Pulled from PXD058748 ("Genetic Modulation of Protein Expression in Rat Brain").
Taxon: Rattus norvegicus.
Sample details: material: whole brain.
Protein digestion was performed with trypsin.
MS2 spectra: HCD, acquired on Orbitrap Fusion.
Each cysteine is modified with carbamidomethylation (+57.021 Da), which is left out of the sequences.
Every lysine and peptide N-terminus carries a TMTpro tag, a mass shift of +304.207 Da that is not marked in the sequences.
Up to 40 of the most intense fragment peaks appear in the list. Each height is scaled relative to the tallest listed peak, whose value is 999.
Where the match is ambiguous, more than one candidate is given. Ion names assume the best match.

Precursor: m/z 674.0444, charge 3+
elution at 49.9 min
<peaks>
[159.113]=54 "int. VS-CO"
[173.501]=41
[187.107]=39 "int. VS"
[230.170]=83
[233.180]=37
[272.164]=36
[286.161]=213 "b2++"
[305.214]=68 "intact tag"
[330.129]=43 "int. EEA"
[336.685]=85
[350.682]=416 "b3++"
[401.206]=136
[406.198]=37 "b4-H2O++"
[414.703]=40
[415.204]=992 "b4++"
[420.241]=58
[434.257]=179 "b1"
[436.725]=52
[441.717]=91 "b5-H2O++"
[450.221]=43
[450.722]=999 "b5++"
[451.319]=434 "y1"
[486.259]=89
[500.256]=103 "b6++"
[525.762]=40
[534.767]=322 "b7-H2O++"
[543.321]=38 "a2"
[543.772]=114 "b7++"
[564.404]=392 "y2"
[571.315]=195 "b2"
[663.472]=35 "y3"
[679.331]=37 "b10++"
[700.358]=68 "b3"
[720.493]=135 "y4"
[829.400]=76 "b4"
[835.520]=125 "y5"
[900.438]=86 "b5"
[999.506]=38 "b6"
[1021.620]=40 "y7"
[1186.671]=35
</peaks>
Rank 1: EHEEAVSVDGVLK (confident, 99%)
Calculated monoisotopic mass: 2019.1134 Da
Mass error: -1.0 ppm
Share of listed intensity explained: 87%
Bond coverage: 12 of 12
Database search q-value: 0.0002
Protein: S-methyl-5'-thioadenosine phosphorylase (Mtap, Q7TP15)
Taxon: Rattus norvegicus
Measured neutral mass: 2019.111 Da